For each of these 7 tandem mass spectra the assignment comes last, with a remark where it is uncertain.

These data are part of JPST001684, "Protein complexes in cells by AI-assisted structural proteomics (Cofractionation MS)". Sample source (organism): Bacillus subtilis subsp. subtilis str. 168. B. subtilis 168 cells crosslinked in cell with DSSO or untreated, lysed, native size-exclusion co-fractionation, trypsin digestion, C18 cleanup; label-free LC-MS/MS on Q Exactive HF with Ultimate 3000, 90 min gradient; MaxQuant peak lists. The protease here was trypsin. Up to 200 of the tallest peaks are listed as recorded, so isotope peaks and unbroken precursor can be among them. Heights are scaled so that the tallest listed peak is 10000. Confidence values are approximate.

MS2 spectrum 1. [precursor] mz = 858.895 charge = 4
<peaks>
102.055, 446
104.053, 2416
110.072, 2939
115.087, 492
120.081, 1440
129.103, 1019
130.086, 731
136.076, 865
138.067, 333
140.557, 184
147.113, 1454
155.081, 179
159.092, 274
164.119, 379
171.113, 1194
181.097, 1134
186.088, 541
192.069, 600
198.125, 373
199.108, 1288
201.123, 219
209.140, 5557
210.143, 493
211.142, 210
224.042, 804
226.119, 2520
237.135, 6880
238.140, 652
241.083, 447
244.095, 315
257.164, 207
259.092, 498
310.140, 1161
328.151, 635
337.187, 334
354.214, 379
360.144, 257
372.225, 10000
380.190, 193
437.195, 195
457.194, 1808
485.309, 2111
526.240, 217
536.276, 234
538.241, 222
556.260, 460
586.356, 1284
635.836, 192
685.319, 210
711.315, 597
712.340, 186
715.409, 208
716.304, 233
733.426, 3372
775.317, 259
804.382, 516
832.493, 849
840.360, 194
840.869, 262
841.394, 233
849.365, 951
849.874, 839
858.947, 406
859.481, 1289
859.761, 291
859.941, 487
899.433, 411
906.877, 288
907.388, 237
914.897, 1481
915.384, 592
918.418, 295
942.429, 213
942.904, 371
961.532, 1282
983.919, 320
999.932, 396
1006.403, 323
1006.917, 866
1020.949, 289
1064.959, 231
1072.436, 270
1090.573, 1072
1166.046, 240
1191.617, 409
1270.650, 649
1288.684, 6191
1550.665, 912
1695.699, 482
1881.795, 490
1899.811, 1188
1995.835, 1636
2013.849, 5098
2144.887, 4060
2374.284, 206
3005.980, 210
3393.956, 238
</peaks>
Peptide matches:
#1 HVW[+15.9949]AGAGSVNESGH[+15.9949]EFMANMPTEEVFTLPQK [0.60]
#2 H[+15.9949]VW[+15.9949]AGAGSVNESGHEFMANMPTEEVFTLPQK [0.25]
#3 HVW[+15.9949]AGAGSVNESGHEFM[+15.9949]ANMPTEEVFTLPQK [0.10]
The peaks do not settle the modification site.
Protein match: Aminopeptidase AmpS (ampS, P39762)
Protein positions: 227-257
Fragment assignments (first sequence): 147.11 [y1]; 372.23 [y3]; 485.31 [y4]; 586.36 [y5]; 733.43 [y6]; 832.49 [y7]; 961.53 [y8]; 1090.57 [y9]; 1191.62 [y10]; 1288.68 [y11]; 237.14 [b2]; 711.32 [b14(2+)]; 1550.67 [b15]; 849.37 [b16(2+)]; 914.90 [b17(2+)]; 1899.81 [b18]; 2013.85 [b19]; 2144.89 [b20]; 129.10 [y1-18]; 130.09 [y1-17]; 257.16 [y2-18]; 354.21 [y3-18]; 715.41 [y6-18]; 635.84 [y11-18(2+)]; 840.36 [b16-18(2+)]; 1881.80 [b18-18]; 1995.84 [b19-18]; 209.14 [a2]; 171.11 [int PT-28]; 181.10 [int PT-18]; 186.09 [int AN]; 198.13 [int PQ-28]; 199.11 [int PT]; 211.14 [int LP]; 226.12 [int PQ]; 241.08 [int EE-18]; 244.10 [int NE]; 259.09 [int EE]; 310.14 [int PTE-18]; 328.15 [int PTE]; 457.19 [int PTEE]; 556.26 [int PTEEV]; 102.06 [imm. E]; 104.05 [imm. M]; 110.07 [imm. H]; 120.08 [imm. F]; 159.09 [imm. W]; 210.14 [a2+i]; 238.14 [b2+i]; 840.87 [b16-18(2+)+i]

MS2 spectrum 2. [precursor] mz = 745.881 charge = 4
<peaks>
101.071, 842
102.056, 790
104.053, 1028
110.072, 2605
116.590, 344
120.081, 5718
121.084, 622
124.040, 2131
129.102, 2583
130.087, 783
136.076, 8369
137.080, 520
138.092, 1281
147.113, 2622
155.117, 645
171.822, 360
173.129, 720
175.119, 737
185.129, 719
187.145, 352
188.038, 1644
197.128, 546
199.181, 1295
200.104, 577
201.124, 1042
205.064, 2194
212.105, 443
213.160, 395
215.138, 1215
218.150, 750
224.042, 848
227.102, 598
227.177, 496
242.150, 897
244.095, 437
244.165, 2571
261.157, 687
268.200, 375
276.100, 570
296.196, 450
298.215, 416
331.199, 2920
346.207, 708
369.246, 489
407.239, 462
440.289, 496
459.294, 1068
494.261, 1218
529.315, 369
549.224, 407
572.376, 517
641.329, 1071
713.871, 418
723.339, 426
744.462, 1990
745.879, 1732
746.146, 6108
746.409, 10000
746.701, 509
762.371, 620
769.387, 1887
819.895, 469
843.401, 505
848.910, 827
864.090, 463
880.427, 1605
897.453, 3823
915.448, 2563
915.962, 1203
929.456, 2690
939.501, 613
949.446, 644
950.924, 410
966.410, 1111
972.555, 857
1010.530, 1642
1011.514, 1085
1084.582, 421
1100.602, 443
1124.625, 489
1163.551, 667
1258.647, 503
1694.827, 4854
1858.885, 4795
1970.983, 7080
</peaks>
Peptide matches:
#1 RAIEAGFDGVEIHGANGYLIQQFYSPK [0.90]
Modifications: none
Molecular formula: C136H202N36O40
Protein match: Probable NADH-dependent flavin oxidoreductase YqiG (yqiG, P54524)
Protein positions: 157-183
Fragment assignments: 147.11 [y1]; 244.17 [y2]; 331.20 [y3]; 494.26 [y4]; 641.33 [y5]; 769.39 [y6]; 897.45 [y7]; 1010.53 [y8]; 1258.65 [b12]; 1694.83 [b17]; 929.46 [b18(2+)]; 1970.98 [b19]; 129.10 [y1-18]; 130.09 [y1-17]; 880.43 [y7-17]; 843.40 [b8-17]; 745.88 [precursor(4+)]; 185.13 [int AI]; 199.18 [int LI-28]; 227.18 [int LI]; 242.15 [int IQ]; 101.07 [imm. Q]; 102.06 [imm. E]; 110.07 [imm. H]; 120.08 [imm. F]; 136.08 [imm. Y]; 121.08 [imm. F+i]; 137.08 [imm. Y+i]

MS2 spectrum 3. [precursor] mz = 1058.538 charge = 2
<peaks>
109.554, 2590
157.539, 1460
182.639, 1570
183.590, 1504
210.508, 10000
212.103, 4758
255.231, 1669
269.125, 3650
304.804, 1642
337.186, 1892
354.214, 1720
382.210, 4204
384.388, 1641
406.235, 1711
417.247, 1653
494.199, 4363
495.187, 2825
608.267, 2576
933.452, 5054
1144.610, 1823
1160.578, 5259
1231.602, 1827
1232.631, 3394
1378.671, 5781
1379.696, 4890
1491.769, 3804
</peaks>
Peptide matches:
#1 ENPNGLIFANLGSEATAAQAK [0.90]
Modifications: none
Molecular formula: C91H146N26O32
Protein match: Isopentenyl-diphosphate delta-isomerase (fni, P50740)
Protein positions: 113-133
Fragment assignments: 417.25 [y4]; 933.45 [y10]; 1160.58 [y12]; 1231.60 [y13]; 1378.67 [y14]; 1491.77 [y15]; 494.20 [b5-18]; 495.19 [b5-17]; 608.27 [b6-17]

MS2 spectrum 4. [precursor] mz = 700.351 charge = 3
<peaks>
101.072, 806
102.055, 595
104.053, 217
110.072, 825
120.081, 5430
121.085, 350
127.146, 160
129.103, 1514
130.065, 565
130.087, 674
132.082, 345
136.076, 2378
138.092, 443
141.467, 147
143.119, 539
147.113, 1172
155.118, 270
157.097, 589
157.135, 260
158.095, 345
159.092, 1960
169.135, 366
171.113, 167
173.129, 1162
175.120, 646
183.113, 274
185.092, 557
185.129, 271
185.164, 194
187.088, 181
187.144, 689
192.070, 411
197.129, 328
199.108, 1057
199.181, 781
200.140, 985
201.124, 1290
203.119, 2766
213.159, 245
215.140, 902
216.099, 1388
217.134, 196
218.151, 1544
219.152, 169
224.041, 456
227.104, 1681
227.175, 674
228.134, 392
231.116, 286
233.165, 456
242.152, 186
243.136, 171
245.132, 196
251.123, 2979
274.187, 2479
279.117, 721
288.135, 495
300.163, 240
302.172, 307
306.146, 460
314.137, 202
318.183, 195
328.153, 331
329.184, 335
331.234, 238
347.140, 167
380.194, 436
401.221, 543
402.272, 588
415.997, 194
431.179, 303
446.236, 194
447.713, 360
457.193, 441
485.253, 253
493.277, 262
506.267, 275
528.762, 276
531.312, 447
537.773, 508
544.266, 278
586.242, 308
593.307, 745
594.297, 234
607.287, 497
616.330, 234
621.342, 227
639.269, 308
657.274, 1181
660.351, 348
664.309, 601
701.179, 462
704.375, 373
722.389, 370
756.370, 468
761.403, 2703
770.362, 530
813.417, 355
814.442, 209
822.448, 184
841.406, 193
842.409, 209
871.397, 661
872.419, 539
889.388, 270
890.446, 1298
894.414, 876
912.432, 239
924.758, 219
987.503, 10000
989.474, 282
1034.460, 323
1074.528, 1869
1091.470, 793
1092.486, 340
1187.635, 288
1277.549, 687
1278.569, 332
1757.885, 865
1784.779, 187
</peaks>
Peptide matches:
#1 FMSQLGFTLSPETEEAIAK [0.99]
Modifications: none
Molecular formula: C94H147N21O31S
Protein match: CCA-adding enzyme (cca, P42977)
Protein positions: 164-182
Fragment assignments: 147.11 [y1]; 218.15 [y2]; 331.23 [y3]; 402.27 [y4]; 531.31 [y5]; 660.35 [y6]; 761.40 [y7]; 890.45 [y8]; 987.50 [y9]; 1074.53 [y10]; 537.77 [y10(2+)]; 1187.64 [y11]; 279.12 [b2]; 607.29 [b5]; 664.31 [b6]; 912.43 [b8]; 129.10 [y1-18]; 130.09 [y1-17]; 200.14 [y2-18]; 201.12 [y2-17]; 485.25 [y9-18(2+)]; 528.76 [y10-18(2+)]; 894.41 [b8-18]; 251.12 [a2]; 143.12 [int LG-28]; 157.10 [int SP-28]; 157.14 [int AI-28]; 171.11 [int LG]; 185.09 [int SP]; 185.13 [int AI]; 187.14 [int TL-28]; 197.13 [int TL-18]; 199.11 [int PE-28]; 215.14 [int TL]; 216.10 [int SQ]; 227.10 [int PE]; 242.15 [int QL]; 288.14 [int GFT-18]; 302.17 [int TLS]; 306.15 [int GFT]; 314.14 [int SPE]; 318.18 [int LGF]; 328.15 [int PET]; 329.18 [int SQL]; 347.14 [int MSQ]; 431.18 [int TEEA]; 457.19 [int PETE]; 657.27 [int PETEEA]; 101.07 [imm. Q]; 102.06 [imm. E]; 104.05 [imm. M]; 120.08 [imm. F]; 121.09 [imm. F+i]; 219.15 [y2+i]

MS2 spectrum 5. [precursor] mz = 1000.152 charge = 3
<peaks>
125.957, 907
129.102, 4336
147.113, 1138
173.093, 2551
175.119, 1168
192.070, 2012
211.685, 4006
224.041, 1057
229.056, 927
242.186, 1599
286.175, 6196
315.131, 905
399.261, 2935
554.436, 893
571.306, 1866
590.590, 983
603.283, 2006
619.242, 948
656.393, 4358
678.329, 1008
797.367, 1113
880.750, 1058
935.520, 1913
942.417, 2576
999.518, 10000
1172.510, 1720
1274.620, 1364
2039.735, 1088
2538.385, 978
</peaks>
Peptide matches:
#1 TALLKEPYQDDPSTNGVQVHDDETLGR [0.90]
Modifications: none
Molecular formula: C127H200N36O48
Protein match: Putative amidohydrolase YtcJ (ytcJ, O34355)
Protein positions: 293-319
Fragment assignments: 175.12 [y1]; 942.42 [y8]; 173.09 [b2]; 286.18 [b3]; 399.26 [b4]; 656.39 [b6]; 1274.62 [b11]; 571.31 [b10-18(2+)]; 242.19 [int LK]

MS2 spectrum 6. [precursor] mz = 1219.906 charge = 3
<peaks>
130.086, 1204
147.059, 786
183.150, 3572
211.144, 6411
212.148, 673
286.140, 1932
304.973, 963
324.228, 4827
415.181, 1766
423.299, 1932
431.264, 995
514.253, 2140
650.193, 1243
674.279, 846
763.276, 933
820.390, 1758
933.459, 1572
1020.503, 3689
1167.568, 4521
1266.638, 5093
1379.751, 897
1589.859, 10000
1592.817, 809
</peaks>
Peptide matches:
#1 DGLEVMDSTASSLC[+71.0371]MDNDIPLIVFSIMEEGNIK [0.90]
Protein match: Uridylate kinase (pyrH, O31749)
Protein positions: 193-225
Fragment assignments: 431.26 [y4]; 820.39 [y7]; 933.46 [y8]; 1020.50 [y9]; 1167.57 [y10]; 1266.64 [y11]; 1379.75 [y12]; 1589.86 [y14]; 286.14 [b3]; 415.18 [b4]; 514.25 [b5]; 130.09 [y1-17]; 183.15 [int IP-28]; 211.14 [int IP]; 324.23 [int IPL]; 423.30 [int PLIV]; 212.15 [int IP+i]

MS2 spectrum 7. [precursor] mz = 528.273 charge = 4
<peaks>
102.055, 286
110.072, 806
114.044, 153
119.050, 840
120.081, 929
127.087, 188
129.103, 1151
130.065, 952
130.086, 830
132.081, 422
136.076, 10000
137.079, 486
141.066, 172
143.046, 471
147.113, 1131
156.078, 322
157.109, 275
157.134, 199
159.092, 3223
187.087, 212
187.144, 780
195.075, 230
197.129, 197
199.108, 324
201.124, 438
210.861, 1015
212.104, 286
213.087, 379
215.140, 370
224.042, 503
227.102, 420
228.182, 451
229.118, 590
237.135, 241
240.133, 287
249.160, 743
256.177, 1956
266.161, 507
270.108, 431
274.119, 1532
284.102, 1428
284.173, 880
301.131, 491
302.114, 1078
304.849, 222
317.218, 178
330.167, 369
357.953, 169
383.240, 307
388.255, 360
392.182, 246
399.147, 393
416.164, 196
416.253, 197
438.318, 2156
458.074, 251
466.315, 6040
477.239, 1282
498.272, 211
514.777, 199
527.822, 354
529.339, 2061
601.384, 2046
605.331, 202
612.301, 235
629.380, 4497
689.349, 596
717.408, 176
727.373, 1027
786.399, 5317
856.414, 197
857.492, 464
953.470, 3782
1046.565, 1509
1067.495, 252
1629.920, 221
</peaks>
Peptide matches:
#1 RVPLYIDWNPETQDVHK [0.99]
Modifications: none
Molecular formula: C96H144N26O28
Protein match: Uncharacterized oxidoreductase YuxG (yuxG, P40747)
Protein positions: 301-317
Fragment assignments: 147.11 [y1]; 284.17 [y2]; 383.24 [y3]; 498.27 [y4]; 727.37 [y6]; 856.41 [y7]; 953.47 [y8]; 477.24 [y8(2+)]; 256.18 [b2]; 466.32 [b4]; 629.38 [b5]; 857.49 [b7]; 129.10 [y1-18]; 130.09 [y1-17]; 266.16 [y2-18]; 120.08 [b2-17(2+)]; 228.18 [a2]; 438.32 [a4]; 601.38 [a5]; 197.13 [int VP]; 199.11 [int PE-28]; 201.12 [int ID-28]; 212.10 [int NP]; 227.10 [int PE]; 229.12 [int ID]; 237.14 [int VH]; 274.12 [int DW-28]; 301.13 [int WN]; 302.11 [int DW]; 392.18 [int YID]; 102.06 [imm. E]; 110.07 [imm. H]; 136.08 [imm. Y]; 159.09 [imm. W]; 137.08 [imm. Y+i]